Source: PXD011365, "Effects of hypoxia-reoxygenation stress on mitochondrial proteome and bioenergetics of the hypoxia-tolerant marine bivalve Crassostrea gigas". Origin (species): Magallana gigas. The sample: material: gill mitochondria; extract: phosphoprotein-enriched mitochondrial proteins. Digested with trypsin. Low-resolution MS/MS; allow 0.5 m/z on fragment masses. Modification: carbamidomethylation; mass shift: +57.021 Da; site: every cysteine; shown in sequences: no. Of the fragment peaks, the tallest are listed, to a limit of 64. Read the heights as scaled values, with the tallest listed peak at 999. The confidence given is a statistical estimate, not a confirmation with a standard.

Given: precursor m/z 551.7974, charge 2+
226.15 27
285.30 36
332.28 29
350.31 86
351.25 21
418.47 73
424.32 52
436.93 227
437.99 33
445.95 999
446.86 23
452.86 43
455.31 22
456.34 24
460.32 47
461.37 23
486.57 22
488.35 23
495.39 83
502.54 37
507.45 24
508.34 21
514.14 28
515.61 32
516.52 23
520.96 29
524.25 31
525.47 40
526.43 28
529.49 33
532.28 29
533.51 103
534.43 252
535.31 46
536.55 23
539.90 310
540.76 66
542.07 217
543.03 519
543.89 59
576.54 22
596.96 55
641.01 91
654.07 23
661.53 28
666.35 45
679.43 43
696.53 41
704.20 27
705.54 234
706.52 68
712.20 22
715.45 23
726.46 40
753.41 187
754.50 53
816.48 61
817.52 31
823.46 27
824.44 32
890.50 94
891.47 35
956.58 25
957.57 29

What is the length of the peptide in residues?
Its length is 9 residues.

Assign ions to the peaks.
424.32,y3 +YNK
666.35,y5 +LE
753.41,y6 +S
890.50,y7 +H
445.95,y7++
495.39,y8++ +V
350.31,b3 +LVH
679.43,b6 +SLE
956.58,b8 +YN
436.93,y7-H2O++
332.28,b3-H2O
532.28,b5-H2O
824.44,b7-H2O
543.03,prec-H2O++
351.25,b3 13C
754.50,y6 13C
891.47,y7 13C

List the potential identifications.
LVHSLEYNK
How sure: 0.99
Competing matches: none in contention

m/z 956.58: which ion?
The peak at m/z 956.58 is assigned to b8, which represents the first 8 residues (LVHSLEYN), charge 1+.

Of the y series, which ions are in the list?
y3, y5, y6, y7 and y8.